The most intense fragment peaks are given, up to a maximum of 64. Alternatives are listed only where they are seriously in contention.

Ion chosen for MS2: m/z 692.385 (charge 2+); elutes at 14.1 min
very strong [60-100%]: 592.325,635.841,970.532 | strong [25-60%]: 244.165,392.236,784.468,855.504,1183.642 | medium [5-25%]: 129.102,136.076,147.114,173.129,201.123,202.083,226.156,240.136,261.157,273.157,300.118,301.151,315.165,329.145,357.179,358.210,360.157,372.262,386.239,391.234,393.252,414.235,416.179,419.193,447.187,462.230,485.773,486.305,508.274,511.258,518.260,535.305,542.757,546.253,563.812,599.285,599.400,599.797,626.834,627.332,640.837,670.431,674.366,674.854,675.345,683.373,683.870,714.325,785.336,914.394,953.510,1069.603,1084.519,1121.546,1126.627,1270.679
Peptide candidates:
  LSGGVDANALNKPK (secure)
Formula: C59H102N18O20
Calculated mass: 1382.7518 Da
Bonds covered: 12 of 13
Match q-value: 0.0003
From protein: Transcription termination factor Rho (rho, F0RGE0)
Position in protein: 419-432
Termini: one end was not made by the enzyme
Fragment annotation: y1 147.114 | y2 244.165 | y3 372.262 | y4 486.305 | y6 670.431 | y7 784.468 | y8 855.504 | y9 970.532 | y9^2+ 485.773 | y10 1069.603 | y10^2+ 535.305 | y11 1126.627 | y11^2+ 563.812 | y12 1183.642 | y12^2+ 592.325 | y13 1270.679 | y13^2+ 635.841 | b2 201.123 | b4 315.165 | b5 414.235 | y1-H2O 129.102 | y2-H2O 226.156 | y9-NH3 953.510 | y13-H2O^2+ 626.834 | y13-NH3^2+ 627.332 | b3-H2O 240.136 | b6-H2O 511.258 | a2 173.129 | a5 386.239 | prec-H2O^2+ 683.373 | prec-NH3^2+ 683.870 | internal SGG 202.083 | internal SGGV 301.151 | internal GGVD 329.145

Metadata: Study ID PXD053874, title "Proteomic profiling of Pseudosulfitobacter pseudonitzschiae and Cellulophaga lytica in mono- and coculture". The study's record names Cellulophaga lytica and Pseudosulfitobacter pseudonitzschiae. Recorded for this sample: material: cells from agar colonies; medium: RMAR agar (1.2% agar). Proteolysis: trypsin. For these measurements the instrument was Orbitrap Exploris 480 and fragmentation was done by HCD.